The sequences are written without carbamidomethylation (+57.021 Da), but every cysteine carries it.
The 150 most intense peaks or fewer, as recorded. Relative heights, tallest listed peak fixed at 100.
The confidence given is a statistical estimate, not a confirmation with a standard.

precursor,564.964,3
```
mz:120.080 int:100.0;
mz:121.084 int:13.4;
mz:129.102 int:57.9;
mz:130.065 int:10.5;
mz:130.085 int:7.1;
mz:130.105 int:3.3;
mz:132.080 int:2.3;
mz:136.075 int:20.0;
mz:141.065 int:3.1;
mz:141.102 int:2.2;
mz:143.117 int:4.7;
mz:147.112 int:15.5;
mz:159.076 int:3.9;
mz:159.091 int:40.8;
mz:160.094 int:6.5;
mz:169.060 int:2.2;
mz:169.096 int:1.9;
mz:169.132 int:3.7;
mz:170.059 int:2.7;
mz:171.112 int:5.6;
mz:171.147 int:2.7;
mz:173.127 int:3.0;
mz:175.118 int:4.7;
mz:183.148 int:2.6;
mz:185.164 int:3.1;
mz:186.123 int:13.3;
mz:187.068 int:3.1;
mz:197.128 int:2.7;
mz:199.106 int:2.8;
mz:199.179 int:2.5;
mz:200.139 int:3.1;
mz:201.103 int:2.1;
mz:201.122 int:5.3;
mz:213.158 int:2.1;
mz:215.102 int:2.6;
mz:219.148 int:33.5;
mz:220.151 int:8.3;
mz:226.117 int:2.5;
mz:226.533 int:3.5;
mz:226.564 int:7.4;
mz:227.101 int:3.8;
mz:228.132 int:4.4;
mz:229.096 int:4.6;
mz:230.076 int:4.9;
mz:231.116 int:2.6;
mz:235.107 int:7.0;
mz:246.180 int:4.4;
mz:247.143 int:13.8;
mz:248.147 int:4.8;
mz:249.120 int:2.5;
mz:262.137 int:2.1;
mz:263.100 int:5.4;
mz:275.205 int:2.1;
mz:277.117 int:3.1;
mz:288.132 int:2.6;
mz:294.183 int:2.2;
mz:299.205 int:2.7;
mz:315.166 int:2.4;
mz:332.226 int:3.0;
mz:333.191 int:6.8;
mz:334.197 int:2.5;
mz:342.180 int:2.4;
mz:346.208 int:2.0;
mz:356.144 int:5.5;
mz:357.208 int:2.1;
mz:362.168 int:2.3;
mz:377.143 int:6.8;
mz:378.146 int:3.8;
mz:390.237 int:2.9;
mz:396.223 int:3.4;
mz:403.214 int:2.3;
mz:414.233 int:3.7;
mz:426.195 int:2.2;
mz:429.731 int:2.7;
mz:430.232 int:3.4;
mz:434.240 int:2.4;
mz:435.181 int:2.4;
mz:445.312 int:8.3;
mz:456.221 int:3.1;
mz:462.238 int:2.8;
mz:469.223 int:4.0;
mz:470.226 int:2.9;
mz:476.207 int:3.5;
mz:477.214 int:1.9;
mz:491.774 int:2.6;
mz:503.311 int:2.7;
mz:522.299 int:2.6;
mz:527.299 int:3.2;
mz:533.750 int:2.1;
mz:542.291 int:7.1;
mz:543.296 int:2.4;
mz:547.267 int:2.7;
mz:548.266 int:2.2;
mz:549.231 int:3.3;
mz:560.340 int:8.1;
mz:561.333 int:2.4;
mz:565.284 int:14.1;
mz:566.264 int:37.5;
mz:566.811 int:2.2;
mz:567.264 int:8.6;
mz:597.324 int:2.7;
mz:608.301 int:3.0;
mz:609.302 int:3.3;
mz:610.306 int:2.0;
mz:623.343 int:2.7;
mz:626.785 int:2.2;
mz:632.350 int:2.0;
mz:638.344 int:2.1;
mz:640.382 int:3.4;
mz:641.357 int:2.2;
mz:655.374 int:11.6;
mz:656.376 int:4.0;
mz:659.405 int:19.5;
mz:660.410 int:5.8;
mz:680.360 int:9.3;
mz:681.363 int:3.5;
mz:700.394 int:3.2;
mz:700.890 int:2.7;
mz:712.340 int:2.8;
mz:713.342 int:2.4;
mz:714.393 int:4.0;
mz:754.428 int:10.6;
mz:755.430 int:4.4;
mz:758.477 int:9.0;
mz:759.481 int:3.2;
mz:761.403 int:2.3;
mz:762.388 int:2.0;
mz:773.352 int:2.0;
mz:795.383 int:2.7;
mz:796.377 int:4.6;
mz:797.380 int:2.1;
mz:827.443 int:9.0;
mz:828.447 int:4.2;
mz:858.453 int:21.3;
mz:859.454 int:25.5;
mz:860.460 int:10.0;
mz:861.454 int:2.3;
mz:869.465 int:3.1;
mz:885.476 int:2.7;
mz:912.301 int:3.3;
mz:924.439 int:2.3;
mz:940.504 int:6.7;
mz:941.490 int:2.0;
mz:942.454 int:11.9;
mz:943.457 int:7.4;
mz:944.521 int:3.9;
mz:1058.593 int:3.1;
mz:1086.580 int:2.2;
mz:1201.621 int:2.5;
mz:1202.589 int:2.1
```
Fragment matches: y1 +K 147.112, y2 +D 262.137, y3 +K 390.237, y4 +L 503.311, y5 +E 632.350, y6 +E 761.403, y7 +P 858.453, y7(2+) 429.731, b2 +FV 247.143, b3 +V 346.208, b5 +FD 608.301, y1-H2O 129.102, y1-NH3 130.085, a2 219.148, int. PEE 356.144, int. VFD 362.168, int. FDN 377.143, int. PEELK 597.324, imm(F) 120.080, imm(F) M+1 121.084, y1-H2O M+1 130.105, a2 M+1 220.151, b2 M+1 248.147, int. FDN M+1 378.146
Suggested sequence: FVVFDNIPEELKDK 90%
Modified residues: none
Chemical formula: C79H121N17O24
Theoretical neutral mass: 1691.8770 Da
Share of listed intensity explained: 34%
Bond coverage: 10 of 13
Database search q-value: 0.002
Neutral mass: 1691.870 Da
Order not fixed by the main ion series: F1-V2, F4-D5, N6-I7

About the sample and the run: Sample source (organism): Fervidobacterium pennivorans DSM 9078. Experimental condition: strain: DSM 9078; genome: CP003260. Digestion enzyme: trypsin. Tandem mass spectra were obtained on Orbitrap Exploris 480.